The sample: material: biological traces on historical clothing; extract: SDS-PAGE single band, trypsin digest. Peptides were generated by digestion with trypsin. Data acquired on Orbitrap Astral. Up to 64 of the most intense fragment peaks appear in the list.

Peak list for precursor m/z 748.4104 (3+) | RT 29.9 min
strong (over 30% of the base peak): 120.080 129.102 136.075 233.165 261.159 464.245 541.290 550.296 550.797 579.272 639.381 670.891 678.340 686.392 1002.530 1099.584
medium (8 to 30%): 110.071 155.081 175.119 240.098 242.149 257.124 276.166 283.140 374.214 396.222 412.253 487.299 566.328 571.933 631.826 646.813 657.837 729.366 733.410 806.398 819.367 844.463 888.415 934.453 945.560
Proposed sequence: GILQQVITQYPGTSAAQLAQR
Probability correct: 0.99
Modified residues: none; Calculated mass: 2242.2070 Da; Error: +1.1 ppm; Bond coverage: 10 of 20; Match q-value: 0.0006; Observed mass: 2242.209 Da
Fragment annotation:
mz,ion
136.075,immonium Y
175.119,y_1
374.214,y_3
412.253,b_4
487.299,y_4
541.290,y_11-H2O^2+
550.296,y_11^2+
550.797,y_11^2+ isotope
631.826,y_12^2+
639.381,b_6
686.392,y_6
844.463,y_8
1002.530,y_10
1099.584,y_11